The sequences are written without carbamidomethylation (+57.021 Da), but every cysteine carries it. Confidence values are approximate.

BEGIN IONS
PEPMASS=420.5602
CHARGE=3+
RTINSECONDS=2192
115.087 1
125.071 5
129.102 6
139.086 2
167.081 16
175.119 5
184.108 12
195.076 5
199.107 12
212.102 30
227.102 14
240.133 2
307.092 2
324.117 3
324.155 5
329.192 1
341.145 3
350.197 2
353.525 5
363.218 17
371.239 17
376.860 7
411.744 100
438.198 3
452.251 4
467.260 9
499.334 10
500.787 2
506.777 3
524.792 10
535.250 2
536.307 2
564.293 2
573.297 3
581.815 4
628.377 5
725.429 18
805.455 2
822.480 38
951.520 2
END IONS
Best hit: PNPEPPEKPVR (0.90)
Mods: none
Molecular formula: C56H90N16O17
Precursor mass error: -6.5 ppm
Explained intensity: 85%
Cleavages seen: 9 of 10
Organism: Homo sapiens
Precursor neutral mass: 1258.659 Da
Order not shown by the fragments: P9-V10
Peaks accounted for: 175.119 is y(1)+, 371.239 is y(3)+, 499.334 is y(4)+, 628.377 is y(5)+, 725.429 is y(6)+, 363.218 is y(6)++, 822.480 is y(7)+, 411.744 is y(7)++, 951.520 is y(8)+, 524.792 is y(9)++, 350.197 is y(9)+++, 581.815 is y(10)++, 212.102 is b(2)+, 438.198 is b(4)+, 535.250 is b(5)+, 805.455 is y(7)-NH3+, 467.260 is y(8)-H2O++, 573.297 is y(10)-NH3++, 195.076 is b(2)-NH3+, 184.108 is a(2)+, 199.107 is int PE-CO, 227.102 is int PE, 324.155 is int PEP, 341.145 is int NPE, 452.251 is int PPEK

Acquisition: Sample origin: Homo sapiens. Fragment ions were generated by HCD.